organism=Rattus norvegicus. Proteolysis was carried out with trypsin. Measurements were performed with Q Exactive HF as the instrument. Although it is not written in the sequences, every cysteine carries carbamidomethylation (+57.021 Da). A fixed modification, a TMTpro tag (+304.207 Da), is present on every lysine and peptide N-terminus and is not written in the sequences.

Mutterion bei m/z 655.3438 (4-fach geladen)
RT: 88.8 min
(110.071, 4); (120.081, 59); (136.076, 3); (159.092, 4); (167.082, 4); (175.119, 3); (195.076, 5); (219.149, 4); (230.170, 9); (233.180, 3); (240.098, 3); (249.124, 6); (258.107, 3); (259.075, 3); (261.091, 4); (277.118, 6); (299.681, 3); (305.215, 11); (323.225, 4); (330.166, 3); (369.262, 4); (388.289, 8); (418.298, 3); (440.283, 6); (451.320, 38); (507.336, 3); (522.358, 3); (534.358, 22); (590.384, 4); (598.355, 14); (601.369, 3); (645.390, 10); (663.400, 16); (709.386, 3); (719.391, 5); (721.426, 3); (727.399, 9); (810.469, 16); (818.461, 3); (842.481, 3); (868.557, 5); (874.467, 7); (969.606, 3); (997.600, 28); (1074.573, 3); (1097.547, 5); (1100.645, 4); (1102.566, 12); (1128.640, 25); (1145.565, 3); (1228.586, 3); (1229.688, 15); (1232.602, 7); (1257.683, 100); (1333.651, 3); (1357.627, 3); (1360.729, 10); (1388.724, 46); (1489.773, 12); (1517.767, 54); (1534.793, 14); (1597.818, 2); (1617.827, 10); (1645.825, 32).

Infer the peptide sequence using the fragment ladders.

The precursor is at m/z 655.3438, its charge is 4+, and its neutral mass is 2617.346 Da.

y series, read from the C-terminus, beginning at water plus a proton (19.018):
y1 451.320: +432.302 = K(+304.21)
y2 598.355: +147.035 = M(+15.99)
y3 727.399: +129.044 = E
y4 874.467: +147.068 = F
Subtract the last y ion from the whole peptide (MH+): 1743.89 = a gap of unknown composition

The b ladder begins at 1.007 (a proton) and is read from the N-terminus:
b2 868.557: +867.550 = a gap (could be K(+304.21) + M, after taking off the terminal +304.21, in either order)
b3 997.600: +129.043 = E
b4 1128.640: +131.040 = M
b5 1257.683: +129.043 = E
b6 1388.724: +131.041 = M
b7 1517.767: +129.043 = E
b8 1645.825: +128.058 = Q

From b 1645.825, y 874.467 and the neutral mass: 99.07 = V

That gives {867.550}EMEMEQVFEM(+15.99)K; these steps do not settle the rest.

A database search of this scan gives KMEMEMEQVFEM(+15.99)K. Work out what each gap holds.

- (+304.21)-K(+304.21)M: calculated 867.550, observed 867.550
The whole peptide comes to 2617.345 Da, against 2617.346 measured.

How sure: almost certain, 99%
Fragment assignments:
1257.683 b5
120.081 immonium F
1517.767 b7
1388.724 b6
451.320 y1
1645.825 b8
997.600 b3
1128.640 b4
534.358 y2-CH4SO
810.469 y4-CH4SO
663.400 y3-CH4SO
1229.688 a5
598.355 y2
1489.773 a7
305.215 whole tag
1360.729 a6
1617.827 a8
727.399 y3
874.467 y4
249.124 int. FE-CO
277.118 int. FE
868.557 b2
369.262 b1²⁺
1100.645 a4
261.091 int. ME
709.386 y3-H2O
240.098 int. EQ-H2O
969.606 a3
258.107 int. EQ
299.681 y2²⁺